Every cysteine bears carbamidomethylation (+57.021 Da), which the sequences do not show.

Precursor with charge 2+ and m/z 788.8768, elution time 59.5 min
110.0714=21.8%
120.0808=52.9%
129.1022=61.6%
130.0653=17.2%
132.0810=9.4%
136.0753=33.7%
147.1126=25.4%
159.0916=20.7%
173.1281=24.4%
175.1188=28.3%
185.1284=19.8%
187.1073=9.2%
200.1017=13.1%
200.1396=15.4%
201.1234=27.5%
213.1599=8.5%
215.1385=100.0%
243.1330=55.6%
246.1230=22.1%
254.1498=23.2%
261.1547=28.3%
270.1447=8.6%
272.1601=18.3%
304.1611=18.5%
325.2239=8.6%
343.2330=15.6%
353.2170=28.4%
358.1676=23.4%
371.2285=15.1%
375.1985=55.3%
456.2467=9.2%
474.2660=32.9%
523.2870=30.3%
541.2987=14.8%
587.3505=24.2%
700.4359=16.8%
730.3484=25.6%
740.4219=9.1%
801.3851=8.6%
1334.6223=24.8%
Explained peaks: 147.1126 (y1) | 261.1547 (y2) | 375.1985 (y3) | 474.2660 (y4) | 587.3505 (y5) | 700.4359 (y6) | 1334.6223 (y12) | 243.1330 (b2) | 129.1022 (y1-H2O) | 215.1385 (a2)
Proposed peptide: LEDDSGMELLVNNK
Probability: 99%
Other candidates: none
PTMs: none
Error: -3.8 ppm
Organism: Homo sapiens
Precursor neutral mass: 1575.739 Da
Residues whose order the peaks leave open: L1-E2, D3-E8

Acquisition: The origin of the sample is Homo sapiens. Sample conditions: clinical group: rheumatoid arthritis; material: CD14+ monocytes; treatment: tocilizumab; time: 4 months; method: LC-MS/MS Q Exactive. Fragmentation technique: HCD.